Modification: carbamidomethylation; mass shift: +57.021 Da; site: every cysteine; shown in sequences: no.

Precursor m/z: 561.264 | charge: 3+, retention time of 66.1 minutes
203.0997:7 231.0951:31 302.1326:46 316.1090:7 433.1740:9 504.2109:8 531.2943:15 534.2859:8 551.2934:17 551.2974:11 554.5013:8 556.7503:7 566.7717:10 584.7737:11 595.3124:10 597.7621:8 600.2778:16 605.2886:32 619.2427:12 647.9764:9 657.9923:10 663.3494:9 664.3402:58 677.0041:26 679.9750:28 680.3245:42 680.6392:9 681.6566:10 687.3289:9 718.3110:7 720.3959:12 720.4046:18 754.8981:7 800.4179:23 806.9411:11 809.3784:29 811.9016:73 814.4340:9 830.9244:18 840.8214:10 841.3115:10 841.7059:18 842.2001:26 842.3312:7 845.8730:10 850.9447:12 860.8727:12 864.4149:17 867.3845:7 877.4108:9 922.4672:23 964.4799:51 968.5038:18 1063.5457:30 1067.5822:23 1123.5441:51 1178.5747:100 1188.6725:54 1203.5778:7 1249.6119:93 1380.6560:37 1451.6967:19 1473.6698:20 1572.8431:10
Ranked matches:
  TEAMADVDEGIDFLR (near certain)
Chemical formula: C71H112N18O27S | Theoretical neutral mass: 1680.7665 Da | Matched intensity: 34% | Protein match: L-glutamate gamma-semialdehyde dehydrogenase (CPM_1334, A0A1N5VFG4) | Protein positions: 129-143 | Taxon: Cuniculiplasma divulgatum | Precursor neutral mass: 1680.770 Da
Explained peaks: a2 203.0997, b2 231.0951, b3 302.1326, b4 433.1740, b5 504.2109, b6 619.2427, b7 718.3110, y6 720.4046, y8 964.4799, y9 1063.5457, y10 1178.5747, y11 1249.6119, y12 1380.6560, y13 1451.6967

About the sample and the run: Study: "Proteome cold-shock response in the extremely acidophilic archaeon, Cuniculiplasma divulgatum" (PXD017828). The sample was taken from Cuniculiplasma divulgatum. The study asks how the acidophilic archaeon Cuniculiplasma divulgatum responds to a short cold shock. Triplicate exponential cultures grown at 37 °C were split; one half was placed at 0 °C for 3 h while the other half stayed at 37 °C, and intracellular proteomes were compared by label-free quantification. The protein sample was treated with trypsin for digestion.